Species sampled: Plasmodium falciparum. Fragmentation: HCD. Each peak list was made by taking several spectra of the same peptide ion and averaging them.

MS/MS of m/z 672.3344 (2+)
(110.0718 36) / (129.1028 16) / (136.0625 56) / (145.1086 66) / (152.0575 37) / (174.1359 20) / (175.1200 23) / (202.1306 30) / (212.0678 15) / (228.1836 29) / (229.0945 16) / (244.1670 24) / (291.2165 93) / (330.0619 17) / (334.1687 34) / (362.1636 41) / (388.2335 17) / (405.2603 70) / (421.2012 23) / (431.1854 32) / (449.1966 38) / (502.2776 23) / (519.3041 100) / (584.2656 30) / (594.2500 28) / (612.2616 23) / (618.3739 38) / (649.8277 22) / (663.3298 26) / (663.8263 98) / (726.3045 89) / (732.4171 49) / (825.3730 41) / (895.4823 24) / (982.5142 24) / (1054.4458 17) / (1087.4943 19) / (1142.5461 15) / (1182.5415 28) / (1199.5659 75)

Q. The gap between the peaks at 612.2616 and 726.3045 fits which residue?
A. The spacing comes out at 114.0429. That corresponds to asparagine (N), residue mass 114.0429.

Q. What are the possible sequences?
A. [+144.1021]-GC[+57.0215]SYNVNNK[+144.1021] (confidence 99%)

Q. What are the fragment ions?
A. 291.2165 (y1); 405.2603 (y2); 519.3041 (y3); 618.3739 (y4); 732.4171 (y5); 895.4823 (y6); 982.5142 (y7); 1142.5461 (y8); 202.1306 (b1); 362.1636 (b2); 449.1966 (b3); 612.2616 (b4); 726.3045 (b5); 825.3730 (b6); 388.2335 (y2-NH3); 502.2776 (y3-NH3); 431.1854 (b3-H2O); 594.2500 (b4-H2O); 174.1359 (a1); 334.1687 (a2); 421.2012 (a3); 584.2656 (a4); 663.3298 (p-H2O²⁺); 663.8263 (p-NH3²⁺); 229.0945 (internal NN); 145.1086 (tag ion)

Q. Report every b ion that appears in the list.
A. b1, b2, b3, b4, b5 and b6.

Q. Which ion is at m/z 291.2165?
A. It is y1 at m/z 291.2165: the last residue (K), charge 1+.

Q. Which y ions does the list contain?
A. y1, y2, y3, y4, y5, y6, y7 and y8.